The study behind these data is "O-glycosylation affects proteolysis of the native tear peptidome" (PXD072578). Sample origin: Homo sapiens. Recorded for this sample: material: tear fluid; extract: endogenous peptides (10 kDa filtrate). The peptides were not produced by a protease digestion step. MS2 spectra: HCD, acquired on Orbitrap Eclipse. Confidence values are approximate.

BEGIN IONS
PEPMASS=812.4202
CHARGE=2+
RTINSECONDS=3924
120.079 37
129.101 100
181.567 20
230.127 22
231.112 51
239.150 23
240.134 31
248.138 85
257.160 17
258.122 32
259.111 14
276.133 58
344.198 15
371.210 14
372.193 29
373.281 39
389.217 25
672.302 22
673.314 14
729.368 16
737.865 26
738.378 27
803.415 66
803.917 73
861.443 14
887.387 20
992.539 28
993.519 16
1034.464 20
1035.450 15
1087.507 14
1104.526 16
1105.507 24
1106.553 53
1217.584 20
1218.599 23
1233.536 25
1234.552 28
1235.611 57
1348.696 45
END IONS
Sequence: QFIENGSEFAQKLL, good, 90%
Molecular formula: C74H114N18O23
Intensity explained: 65%
From protein: Extracellular glycoprotein lacritin (LACRT, Q9GZZ8)
Residues: 115-128
Protein's organism: Homo sapiens
Observed mass: 1622.826 Da
Order not shown by the fragments: Q1-F2, E4-N5, G6-Q11, K12-L14
Assigned peaks: Imm-F at 120.079 | a2 at 248.138 | int. QK at 257.160 | b2-18 at 258.122 | b2-17 at 259.111 | b2 at 276.133 | b3-18 at 371.210 | b3-17 at 372.193 | y3 at 373.281 | b3 at 389.217 | b6-17 at 672.302 | b13-18(2+) at 737.865 | prec-18(2+) at 803.415 | prec-17(2+) at 803.917 | b8-18 at 887.387 | y9 at 992.539 | b9-18 at 1034.464 | b9-17 at 1035.450 | b10-18 at 1105.507 | y11-17 at 1218.599 | b11-18 at 1233.536 | b11-17 at 1234.552 | y11 at 1235.611 | y12 at 1348.696